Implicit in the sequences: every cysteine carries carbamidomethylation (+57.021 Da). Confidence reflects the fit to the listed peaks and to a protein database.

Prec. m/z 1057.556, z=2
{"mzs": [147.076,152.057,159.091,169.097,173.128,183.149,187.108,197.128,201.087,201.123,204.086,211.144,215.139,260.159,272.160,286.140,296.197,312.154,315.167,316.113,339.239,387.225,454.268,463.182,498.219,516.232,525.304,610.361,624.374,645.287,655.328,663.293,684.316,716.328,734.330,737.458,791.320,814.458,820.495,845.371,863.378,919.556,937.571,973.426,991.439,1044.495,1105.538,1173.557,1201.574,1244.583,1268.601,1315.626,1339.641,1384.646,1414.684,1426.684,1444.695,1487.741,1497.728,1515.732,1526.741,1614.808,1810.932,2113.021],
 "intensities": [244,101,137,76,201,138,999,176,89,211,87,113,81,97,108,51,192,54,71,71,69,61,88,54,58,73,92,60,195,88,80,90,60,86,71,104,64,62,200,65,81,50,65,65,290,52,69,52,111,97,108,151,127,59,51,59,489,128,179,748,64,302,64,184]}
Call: SLAEDFAEQPIKDAVITVPA 0.99
PTMs: none | Monoisotopic mass: 2113.0943 Da | Protein: Hypoxia up-regulated protein 1 (Hyou1, Q9JKR6) | Measured neutral mass: 2113.097 Da | Specificity: one end was not made by the enzyme
Assignments:
y2 187.108
y4 387.225
b2 201.123
b3 272.160
b5 516.232
b6 663.293
b7 734.330
b8 863.378
b9 991.439
b11 1201.574
b13 1444.695
b14 1515.732
b15 1614.808
y2-H2O 169.097
b5-H2O 498.219
b6-H2O 645.287
b7-H2O 716.328
b8-H2O 845.371
b9-H2O 973.426
b13-H2O 1426.684
b14-H2O 1497.728
b17-H2O 1810.932
a2 173.128
a14 1487.741
internal PI-CO 183.149
internal VP 197.128
internal AE 201.087
internal PI 211.144
internal IT 215.139
internal DAV 286.140
internal KDA 315.167
internal AED 316.113
internal PIK 339.239
internal PIKD 454.268
internal AEDF 463.182
internal PIKDA 525.304
internal PIKDAV 624.374

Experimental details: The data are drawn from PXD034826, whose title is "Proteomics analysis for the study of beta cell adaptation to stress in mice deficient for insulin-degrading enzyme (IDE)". The origin of the sample is Mus musculus. Recorded for this sample: strain: NOD; material: pancreatic islets. The peptides come from proteins digested with trypsin. The measurements were made on timsTOF. Fragment m/z values are singly charged equivalents where a charge could be assigned, and as recorded otherwise.